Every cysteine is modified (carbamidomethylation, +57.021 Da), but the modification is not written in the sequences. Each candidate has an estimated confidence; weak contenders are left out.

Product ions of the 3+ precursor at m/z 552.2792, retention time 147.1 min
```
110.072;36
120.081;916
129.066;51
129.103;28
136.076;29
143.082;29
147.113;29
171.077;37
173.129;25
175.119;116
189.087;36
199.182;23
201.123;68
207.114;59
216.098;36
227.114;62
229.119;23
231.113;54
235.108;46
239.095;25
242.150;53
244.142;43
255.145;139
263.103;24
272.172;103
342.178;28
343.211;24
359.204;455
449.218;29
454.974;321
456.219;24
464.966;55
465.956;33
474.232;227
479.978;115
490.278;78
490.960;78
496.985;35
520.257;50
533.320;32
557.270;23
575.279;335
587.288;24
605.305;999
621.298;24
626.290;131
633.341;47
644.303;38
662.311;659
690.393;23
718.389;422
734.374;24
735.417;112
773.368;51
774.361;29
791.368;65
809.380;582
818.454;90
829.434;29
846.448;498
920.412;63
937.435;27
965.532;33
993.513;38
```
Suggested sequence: SRVFDLQFSTDSPR
Match probability: 99%
Alternative assignments: none
Mods: none
Formula: C72H111N21O24
Calculated mass: 1653.8111 Da
Error: +2.8 ppm
Matched intensity: 80%
Source protein: Condensin complex subunit 2 (NCAPH, Q15003)
Protein positions: 70-83
Precursor neutral mass: 1653.816 Da
Stretches of unproven order: S1-R2
Ion assignments: immonium F (120.08); internal ST-H2O (171.08); y1 (175.12); internal ST (189.09); internal DL-CO (201.12); internal FS-CO (207.11); b2-NH3 (227.11); internal DL (229.12); internal FS (235.11); internal LQ (242.15); b2 (244.14); y2-NH3 (255.15); internal FD (263.10); y2 (272.17); y3-NH3 (342.18); b3 (343.21); y3 (359.20); y4-H2O (456.22); y4 (474.23); b4 (490.28); y5-H2O (557.27); y5 (575.28); b5-H2O (587.29); b5 (605.31); y6-H2O (644.30); y6 (662.31); a6 (690.39); b6 (718.39); y7-H2O (791.37); y7 (809.38); a7 (818.45); b7 (846.45); y8-NH3 (920.41); y8 (937.44); b8 (993.51)

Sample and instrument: Source species: Homo sapiens. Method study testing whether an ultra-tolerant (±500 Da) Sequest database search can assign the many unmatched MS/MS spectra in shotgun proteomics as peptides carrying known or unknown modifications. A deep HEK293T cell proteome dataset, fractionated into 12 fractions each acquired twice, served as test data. Conditions of this sample: strain: HEK293T; material: cells; method: Q Exactive, data-dependent MS/MS. Peptides were generated by digestion with trypsin. Fragmentation used: HCD.